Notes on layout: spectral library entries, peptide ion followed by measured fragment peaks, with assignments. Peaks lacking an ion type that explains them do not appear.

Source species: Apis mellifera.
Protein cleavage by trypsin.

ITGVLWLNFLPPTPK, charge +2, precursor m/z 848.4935
    70.068  9 imm P
    86.099  11 imm L/I
    101.105  18 imm K
    159.092  12 imm W
    215.134  20 b(2)
    244.162  8 y(2)
    254.157  6 b(3)-H2O
    296.162  18 int PPT
    375.207  6 int LNF
    391.225  25 y(7)-H2O 2+
    539.317  100 y(5)
    652.409  7 y(6)
    781.449  4 y(7)-H2O
    897.490  6 b(8)
    913.515  4 y(8)
    1026.618  25 y(9)
    1027.597  5 b(9)-NH3
    1212.710  4 y(10)
Confidence: 99%